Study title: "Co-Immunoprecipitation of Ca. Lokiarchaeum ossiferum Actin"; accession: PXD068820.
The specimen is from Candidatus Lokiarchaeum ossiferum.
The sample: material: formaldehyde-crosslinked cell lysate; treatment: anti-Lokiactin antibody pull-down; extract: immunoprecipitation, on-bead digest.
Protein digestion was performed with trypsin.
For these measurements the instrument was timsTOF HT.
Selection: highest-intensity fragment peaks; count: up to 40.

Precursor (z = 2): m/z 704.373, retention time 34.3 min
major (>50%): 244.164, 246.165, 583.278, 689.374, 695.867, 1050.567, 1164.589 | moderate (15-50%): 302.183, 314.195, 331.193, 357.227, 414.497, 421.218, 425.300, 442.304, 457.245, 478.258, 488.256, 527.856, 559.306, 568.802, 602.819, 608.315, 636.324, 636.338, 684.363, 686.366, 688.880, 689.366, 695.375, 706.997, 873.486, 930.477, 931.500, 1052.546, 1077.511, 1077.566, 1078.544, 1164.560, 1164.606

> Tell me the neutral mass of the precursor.
By the relation M = (m/z − 1.00728) × 2, M is 1406.731 Da.

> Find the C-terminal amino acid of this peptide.
K, that is, lysine.

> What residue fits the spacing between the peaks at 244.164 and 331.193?
That is a gap of 87.029, so it matches serine (S) (residue mass 87.032).

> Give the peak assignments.
244.16 is y2, 1164.59 is b11, 695.87 is parent-NH3 2+, 930.48 is b9, 1164.61 is y11, 684.36 is b6-NH3, 695.38 is parent-H2O 2+, 636.34 is y6, 357.23 is b3, 331.19 is y3, 689.37 is y7-H2O, 478.26 is y4, 1077.57 is b10

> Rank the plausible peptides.
SRLICQATGFSPK, probability 98%

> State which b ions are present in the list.
b3, b9, b10 and b11.